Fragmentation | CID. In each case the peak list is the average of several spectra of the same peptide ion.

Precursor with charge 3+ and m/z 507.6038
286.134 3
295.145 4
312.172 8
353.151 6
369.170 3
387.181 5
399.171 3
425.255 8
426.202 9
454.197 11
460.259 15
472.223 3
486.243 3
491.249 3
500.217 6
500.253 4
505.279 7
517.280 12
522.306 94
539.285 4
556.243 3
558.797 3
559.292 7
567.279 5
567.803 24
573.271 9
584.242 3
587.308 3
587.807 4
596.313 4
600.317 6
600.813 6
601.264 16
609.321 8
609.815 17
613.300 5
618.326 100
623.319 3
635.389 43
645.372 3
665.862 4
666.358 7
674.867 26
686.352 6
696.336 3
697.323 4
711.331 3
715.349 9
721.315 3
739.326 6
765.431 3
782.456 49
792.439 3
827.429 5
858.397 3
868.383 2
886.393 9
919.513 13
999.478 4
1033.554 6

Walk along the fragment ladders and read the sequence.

With m/z 507.6038 and charge 3+, the precursor has a neutral mass of 1519.790 Da.

Series: y; read from: C-terminus; start: water plus a proton (19.018):
y2 312.172: +293.154 = a gap, perhaps H + R
y3 425.255: +113.083 = L/I
y4 522.306: +97.051 = P
y5 635.389: +113.083 = L/I
y6 782.456: +147.067 = F
y7 919.513: +137.057 = H
y8 1033.554: +114.041 = N
Final y -> MH+: 487.24 = an unread stretch

b ladder, starting at 1.007 for a proton, read from the N-terminus:
b? 286.134: +285.127 = a gap, perhaps E + R
b? 387.181: +101.047 = T
b? 739.326: +352.145 = an unread stretch
b? 886.393: +147.067 = F
b? 999.478: +113.085 = L/I

Given the precursor mass, the b ion at 387.181 and the y ion at 1033.554 break bonds that are 101.07 apart: T

What the steps support is [gap 285.127]TTNHFLPL[gap 293.154]; they leave the rest open. Leu and Ile weigh the same, so both are written L.

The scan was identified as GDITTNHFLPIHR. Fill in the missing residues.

GDI accounts for the 285.127 gap (calc. 285.132).
HR accounts for the 293.154 gap (calc. 293.160).
Its calculated mass is 1519.790 Da, and the precursor gives 1519.790.

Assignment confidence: confident
Ions assigned: 312.172 is y2 | 425.255 is y3 | 522.306 is y4 | 635.389 is y5 | 782.456 is y6 | 919.513 is y7 | 460.259 is y7++ | 1033.554 is y8 | 517.280 is y8++ | 567.803 is y9++ | 618.326 is y10++ | 674.867 is y11++ | 286.134 is b3 | 387.181 is b4 | 739.326 is b7 | 886.393 is b8 | 999.478 is b9 | 295.145 is y2-NH3 | 505.279 is y4-NH3 | 765.431 is y6-NH3 | 558.797 is y9-H2O++ | 559.292 is y9-NH3++ | 609.321 is y10-H2O++ | 609.815 is y10-NH3++ | 665.862 is y11-H2O++ | 666.358 is y11-NH3++ | 369.170 is b4-H2O | 721.315 is b7-H2O | 868.383 is b8-H2O | 711.331 is a7 | 858.397 is a8 | 353.151 is internal-TNH | 399.171 is internal-NHF | 454.197 is internal-TTNH | 500.217 is internal-TNHF